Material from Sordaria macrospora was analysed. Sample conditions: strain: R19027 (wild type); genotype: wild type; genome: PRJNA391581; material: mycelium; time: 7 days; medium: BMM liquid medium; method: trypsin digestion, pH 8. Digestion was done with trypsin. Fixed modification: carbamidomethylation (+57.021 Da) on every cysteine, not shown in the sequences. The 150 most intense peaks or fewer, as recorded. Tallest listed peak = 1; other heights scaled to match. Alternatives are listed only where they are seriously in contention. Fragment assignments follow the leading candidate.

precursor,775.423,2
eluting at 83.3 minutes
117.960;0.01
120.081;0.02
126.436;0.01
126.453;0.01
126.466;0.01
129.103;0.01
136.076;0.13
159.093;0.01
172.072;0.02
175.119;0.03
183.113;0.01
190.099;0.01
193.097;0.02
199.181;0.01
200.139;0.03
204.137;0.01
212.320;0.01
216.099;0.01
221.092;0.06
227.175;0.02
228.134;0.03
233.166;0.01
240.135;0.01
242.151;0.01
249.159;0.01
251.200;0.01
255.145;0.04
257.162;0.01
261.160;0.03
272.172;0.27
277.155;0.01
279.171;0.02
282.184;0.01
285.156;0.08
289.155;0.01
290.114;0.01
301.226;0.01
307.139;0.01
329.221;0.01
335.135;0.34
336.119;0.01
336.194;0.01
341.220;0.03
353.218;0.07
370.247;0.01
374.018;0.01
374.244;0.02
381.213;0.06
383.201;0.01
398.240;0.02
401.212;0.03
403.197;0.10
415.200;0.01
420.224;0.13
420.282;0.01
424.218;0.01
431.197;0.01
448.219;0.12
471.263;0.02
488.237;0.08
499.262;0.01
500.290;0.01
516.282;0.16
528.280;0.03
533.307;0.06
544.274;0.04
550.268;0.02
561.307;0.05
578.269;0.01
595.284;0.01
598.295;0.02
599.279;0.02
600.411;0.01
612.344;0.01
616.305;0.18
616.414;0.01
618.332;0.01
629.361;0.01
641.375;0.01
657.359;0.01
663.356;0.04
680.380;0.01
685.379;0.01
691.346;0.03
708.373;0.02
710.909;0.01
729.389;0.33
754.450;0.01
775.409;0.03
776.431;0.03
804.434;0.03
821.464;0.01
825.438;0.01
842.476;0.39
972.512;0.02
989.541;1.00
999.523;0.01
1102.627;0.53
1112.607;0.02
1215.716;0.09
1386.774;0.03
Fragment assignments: 175.119: y1, 272.172: y2, 401.212: y3, 616.305: y5, 729.389: y6, 842.476: y7, 989.541: y8, 1102.627: y9, 1215.716: y10, 1386.774: y12, 221.092: b2, 335.135: b3, 448.219: b4, 561.307: b5, 708.373: b6, 255.145: y2-NH3, 383.201: y3-H2O, 598.295: y5-H2O, 599.279: y5-NH3, 972.512: y8-NH3, 685.379: y12-NH3 2+, 431.197: b4-NH3, 544.274: b5-NH3, 691.346: b6-NH3, 804.434: b7-NH3, 193.097: a2, 307.139: a3, 420.224: a4, 533.307: a5, 680.380: a6, 172.072: int(GN), 199.181: int(LL-CO), 200.139: int(NL-CO), 216.099: int(QS), 227.175: int(LL), 228.134: int(NL), 233.166: int(LF-CO), 242.151: int(LQ), 261.160: int(LF), 285.156: int(GNL), 341.220: int(NLL), 374.244: int(LLF), 398.240: int(GNLL), 120.081: F immonium, 136.076: Y immonium
Ranking:
1) YGNLLFLLQSEPR [99%]
Mods: none; Chemical formula: C72H112N18O20; Calculated monoisotopic mass: 1548.8300 Da; Share of listed intensity explained: 82%; Bonds covered: 11 of 12; Protein: Ras-GAP domain-containing protein (SMACR_06397, A0A8S8ZC67); Neutral mass: 1548.831 Da